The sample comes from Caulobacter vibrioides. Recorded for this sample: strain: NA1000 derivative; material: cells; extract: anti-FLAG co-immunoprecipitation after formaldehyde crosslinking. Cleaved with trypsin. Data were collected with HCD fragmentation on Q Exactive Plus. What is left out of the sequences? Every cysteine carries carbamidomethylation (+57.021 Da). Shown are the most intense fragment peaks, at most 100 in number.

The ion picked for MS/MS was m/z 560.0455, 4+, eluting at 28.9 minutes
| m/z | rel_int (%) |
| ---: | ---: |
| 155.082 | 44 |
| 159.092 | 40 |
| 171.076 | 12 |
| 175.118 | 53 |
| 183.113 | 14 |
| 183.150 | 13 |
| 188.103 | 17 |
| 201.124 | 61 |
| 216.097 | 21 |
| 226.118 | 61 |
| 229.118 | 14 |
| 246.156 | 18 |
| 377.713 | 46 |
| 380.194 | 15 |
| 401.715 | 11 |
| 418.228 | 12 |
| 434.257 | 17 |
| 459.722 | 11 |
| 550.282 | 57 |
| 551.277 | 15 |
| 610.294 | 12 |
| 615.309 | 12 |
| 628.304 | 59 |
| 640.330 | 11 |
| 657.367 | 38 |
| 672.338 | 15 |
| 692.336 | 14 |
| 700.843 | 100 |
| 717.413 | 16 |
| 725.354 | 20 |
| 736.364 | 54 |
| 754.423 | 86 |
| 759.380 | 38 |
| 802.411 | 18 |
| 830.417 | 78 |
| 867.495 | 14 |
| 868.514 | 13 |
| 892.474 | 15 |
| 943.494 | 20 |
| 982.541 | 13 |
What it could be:
#1 IDPGAPADKNLYDLPPREQK - 90%
Precursor error: +1.8 ppm | Matched intensity: 39% | Cleavages seen: 7 of 19 | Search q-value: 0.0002 | Source protein: Glutamine synthetase (glnA, A0A0H3C9D7) | Location: 387-406 | Observed mass: 2236.153 Da | Stretches of unproven order: I1-D2, P3-A5, A7-Y12, P16-K20
Fragment matches: y6+ = 754.423, b16-H2O++ = 830.417, a2+ = 201.124, int PGA = 226.118, y6++ = 377.713, y5+ = 657.367, y7++ = 434.257, b6+ = 551.277, y15++ = 892.474, y7+ = 867.495, b2+ = 229.118, y8+ = 982.541, y5-NH3+ = 640.330